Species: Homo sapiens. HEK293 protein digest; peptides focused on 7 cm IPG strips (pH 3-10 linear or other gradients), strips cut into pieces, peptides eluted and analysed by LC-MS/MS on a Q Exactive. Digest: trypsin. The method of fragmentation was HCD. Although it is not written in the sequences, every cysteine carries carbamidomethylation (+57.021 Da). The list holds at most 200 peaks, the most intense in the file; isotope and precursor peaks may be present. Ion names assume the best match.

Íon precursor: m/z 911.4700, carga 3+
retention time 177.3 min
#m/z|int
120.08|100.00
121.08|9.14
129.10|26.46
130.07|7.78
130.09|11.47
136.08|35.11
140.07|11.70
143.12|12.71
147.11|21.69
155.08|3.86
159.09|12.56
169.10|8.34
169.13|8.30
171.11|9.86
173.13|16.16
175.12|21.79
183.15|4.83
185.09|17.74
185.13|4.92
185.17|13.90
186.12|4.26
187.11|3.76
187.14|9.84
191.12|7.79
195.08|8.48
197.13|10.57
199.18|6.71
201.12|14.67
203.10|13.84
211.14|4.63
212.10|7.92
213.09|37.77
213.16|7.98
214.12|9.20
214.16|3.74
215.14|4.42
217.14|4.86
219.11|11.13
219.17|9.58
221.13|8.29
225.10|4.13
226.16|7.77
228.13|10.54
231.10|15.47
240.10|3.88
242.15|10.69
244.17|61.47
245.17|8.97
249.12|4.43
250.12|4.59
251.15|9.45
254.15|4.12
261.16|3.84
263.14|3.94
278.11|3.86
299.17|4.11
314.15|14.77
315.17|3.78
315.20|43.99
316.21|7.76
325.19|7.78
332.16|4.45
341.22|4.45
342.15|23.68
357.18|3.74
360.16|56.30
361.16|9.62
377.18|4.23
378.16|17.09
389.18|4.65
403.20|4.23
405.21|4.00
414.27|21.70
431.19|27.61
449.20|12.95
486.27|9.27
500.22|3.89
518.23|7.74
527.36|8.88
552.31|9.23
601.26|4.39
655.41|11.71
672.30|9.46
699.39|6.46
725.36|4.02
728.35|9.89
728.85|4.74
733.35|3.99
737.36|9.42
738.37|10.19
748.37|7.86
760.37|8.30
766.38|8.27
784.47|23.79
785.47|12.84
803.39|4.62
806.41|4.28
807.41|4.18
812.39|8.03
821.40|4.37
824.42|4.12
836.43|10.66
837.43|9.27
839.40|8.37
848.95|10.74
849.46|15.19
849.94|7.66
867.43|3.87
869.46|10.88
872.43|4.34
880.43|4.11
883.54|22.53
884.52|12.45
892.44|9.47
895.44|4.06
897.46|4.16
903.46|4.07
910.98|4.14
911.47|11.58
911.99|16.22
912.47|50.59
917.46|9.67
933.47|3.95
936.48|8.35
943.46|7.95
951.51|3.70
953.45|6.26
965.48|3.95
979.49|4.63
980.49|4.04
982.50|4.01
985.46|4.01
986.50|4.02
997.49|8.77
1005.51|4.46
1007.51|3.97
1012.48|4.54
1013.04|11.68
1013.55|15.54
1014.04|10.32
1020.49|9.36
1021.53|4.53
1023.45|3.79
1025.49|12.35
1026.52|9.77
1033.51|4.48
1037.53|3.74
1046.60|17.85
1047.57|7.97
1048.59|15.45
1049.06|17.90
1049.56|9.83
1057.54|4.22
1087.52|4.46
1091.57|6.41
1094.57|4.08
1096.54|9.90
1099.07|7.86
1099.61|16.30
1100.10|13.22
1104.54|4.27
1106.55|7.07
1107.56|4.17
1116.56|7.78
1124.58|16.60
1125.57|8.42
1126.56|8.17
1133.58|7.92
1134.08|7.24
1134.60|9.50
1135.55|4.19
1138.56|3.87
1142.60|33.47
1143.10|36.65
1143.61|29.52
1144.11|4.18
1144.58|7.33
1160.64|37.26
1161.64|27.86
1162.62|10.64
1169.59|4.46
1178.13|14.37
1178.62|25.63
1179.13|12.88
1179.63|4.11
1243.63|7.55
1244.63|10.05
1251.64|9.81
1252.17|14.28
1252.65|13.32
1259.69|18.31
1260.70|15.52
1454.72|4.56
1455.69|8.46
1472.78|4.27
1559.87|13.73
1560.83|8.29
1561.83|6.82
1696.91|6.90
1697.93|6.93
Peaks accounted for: 120.08: imm(F), 244.17: y(2), 360.16: b(3)-H2O, 315.20: y(3), 213.09: b(2)-H2O, 1160.64: y(10), 1143.10: y(21)^2 isotope, 136.08: imm(Y), 1142.60: y(21)^2, 1143.61: y(21)^2 2nd isotope, 1161.64: y(10) isotope, 431.19: b(4)-H2O, 129.10: y(1)-H2O, 784.47: y(7), 883.54: y(8), 414.27: y(4), 147.11: y(1), 1259.69: y(11), 1046.60: y(9), 378.16: b(3), 1260.70: y(11) isotope, 231.10: b(2), 1178.13: y(22)^2, 185.17: internal IV-CO, 203.10: a(2), 1559.87: y(14), 449.20: b(4), 785.47: y(7) isotope, 143.12: internal VA-CO, 655.41: y(6), 1013.04: y(18)^2, 911.47: parent^3, 130.09: y(1)-NH3, 219.11: internal FA, 848.95: y(15)^2, 242.15: internal QL, 728.35: b(14)-H2O^2, 171.11: internal VA, 1251.64: y(23)^2, 361.16: b(3)-H2O isotope, 251.15: internal LH, 737.36: b(14)^2, 214.12: internal NV, 121.08: imm(F) isotope, 245.17: y(2) isotope, 527.36: y(5), 1455.69: b(14)-H2O, 169.10: internal AP, 221.13: internal TF-CO, 213.16: internal IV, 1133.58: y(21)-H2O^2, 1099.07: y(20)^2, 191.12: internal FA-CO, 226.16: y(2)-H2O, 316.21: y(3) isotope, 518.23: b(5)-H2O, 1134.08: y(21)-H2O^2 isotope, 1697.93: y(15) isotope, 1696.91: y(15), 250.12: internal NY-CO, 1169.59: y(22)-NH3^2, 341.22: internal QIV, 249.12: internal TF, 186.12: internal NV-CO, 377.18: internal VNY, 1144.11: y(21)^2 3rd isotope, 225.10: internal HS, 263.14: internal YV, 278.11: internal NY, 214.16: internal QL-CO, 357.18: internal VQ[Deamidated]Q
Match: ETFASTASQLHSNVVNYVQ[Deamidated]QIVAPK
Confidence in the match: good
Chemical formula: C121H190N32O40 | Precursor mass error: +2.4 ppm | Neutral mass: 2731.388 Da | Order taken from the database: E1-T2, T6-A7, S8-L10, S12-V14